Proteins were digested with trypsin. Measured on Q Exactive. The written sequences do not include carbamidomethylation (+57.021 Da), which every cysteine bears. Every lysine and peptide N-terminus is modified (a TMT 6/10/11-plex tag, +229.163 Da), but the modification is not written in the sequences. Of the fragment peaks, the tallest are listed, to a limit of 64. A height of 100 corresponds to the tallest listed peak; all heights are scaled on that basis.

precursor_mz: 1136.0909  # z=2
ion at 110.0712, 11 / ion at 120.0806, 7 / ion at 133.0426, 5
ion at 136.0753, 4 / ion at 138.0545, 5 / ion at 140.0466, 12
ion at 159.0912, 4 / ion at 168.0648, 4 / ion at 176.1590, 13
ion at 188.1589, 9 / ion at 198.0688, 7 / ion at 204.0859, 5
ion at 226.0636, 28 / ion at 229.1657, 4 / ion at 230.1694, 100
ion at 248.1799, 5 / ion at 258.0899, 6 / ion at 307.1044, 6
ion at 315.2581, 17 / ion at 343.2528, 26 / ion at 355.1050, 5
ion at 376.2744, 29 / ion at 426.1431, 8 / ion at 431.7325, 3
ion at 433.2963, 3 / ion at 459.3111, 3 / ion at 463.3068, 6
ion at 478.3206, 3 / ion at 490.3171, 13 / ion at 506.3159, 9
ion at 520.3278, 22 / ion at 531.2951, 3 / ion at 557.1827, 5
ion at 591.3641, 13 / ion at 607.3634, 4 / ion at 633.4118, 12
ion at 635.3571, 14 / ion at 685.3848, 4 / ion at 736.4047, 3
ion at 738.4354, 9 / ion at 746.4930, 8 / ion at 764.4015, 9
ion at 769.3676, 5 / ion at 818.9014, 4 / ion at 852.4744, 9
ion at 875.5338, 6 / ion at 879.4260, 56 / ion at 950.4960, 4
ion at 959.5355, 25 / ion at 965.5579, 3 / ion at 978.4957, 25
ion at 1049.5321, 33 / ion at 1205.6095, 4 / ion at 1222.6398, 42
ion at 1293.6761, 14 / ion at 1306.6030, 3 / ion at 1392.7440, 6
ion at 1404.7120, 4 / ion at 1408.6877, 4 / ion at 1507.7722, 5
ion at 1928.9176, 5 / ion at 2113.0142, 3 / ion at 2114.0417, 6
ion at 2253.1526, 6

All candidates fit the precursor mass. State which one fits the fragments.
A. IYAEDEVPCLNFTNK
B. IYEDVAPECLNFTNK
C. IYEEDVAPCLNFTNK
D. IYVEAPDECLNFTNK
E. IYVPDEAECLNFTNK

IYEEDVAPCLNFTNK, labeled C.

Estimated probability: 99%
Identified fragments: 230.1694 [whole tag] | 879.4260 [b5] | 1222.6398 [y8] | 1049.5321 [b7] | 376.2744 [y1] | 343.2528 [b1] | 978.4957 [b6] | 315.2581 [a1] | 635.3571 [b3] | 1293.6761 [y9] | 591.3641 [y3] | 490.3171 [y2] | 852.4744 [y5] | 506.3159 [b2] | 764.4015 [b4] | 738.4354 [y4] | 120.0806 [imm(F)] | 1392.7440 [y10] | 258.0899 [internal PC] | 133.0426 [imm(C(cam))] | 1507.7722 [y11] | 1928.9176 [y14] | 136.0753 [imm(Y)] | 1205.6095 [y8-NH3] | 950.4960 [a6] | 607.3634 [a3] | 736.4047 [a4] | 965.5579 [y6] | 478.3206 [a2] | 1306.6030 [b9]